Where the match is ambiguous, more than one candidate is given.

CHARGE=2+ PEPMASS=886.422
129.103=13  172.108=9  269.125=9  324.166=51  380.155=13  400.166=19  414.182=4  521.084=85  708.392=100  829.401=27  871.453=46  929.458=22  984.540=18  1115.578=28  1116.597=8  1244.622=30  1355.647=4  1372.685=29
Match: GGPGMQEMLYPTSYLK
Match confidence: 0.99
Competing matches: n/a
Elemental formula: C79H122N18O24S2
Calculated mass: 1770.8321 Da
Backbone bonds with an ion: 8 of 15
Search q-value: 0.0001
Taxon: Pseudomonas putida
Order not fixed by the main ion series: P3-G4, P11-K16
Peaks accounted for: 708.39 (y6) | 871.45 (y7 +Y) | 984.54 (y8 +L) | 1115.58 (y9 +M) | 1244.62 (y10 +E) | 1372.69 (y11 +Q) | 829.40 (y14²⁺ +PGM) | 269.13 (b4) | 400.17 (b5 +M) | 129.10 (y1-H2O) | 1355.65 (y11-NH3) | 414.18 (int PGMQ)

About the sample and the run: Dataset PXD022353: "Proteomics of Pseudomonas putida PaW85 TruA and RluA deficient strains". Organism: Pseudomonas putida KT2440. Experimental condition: strain: PaW85 (KT2440 isogenic); material: whole cells; genotype: wild type; medium: M9 glucose + casamino acids; time: mid-log phase. Protease used: trypsin. Instrument = LTQ Orbitrap XL.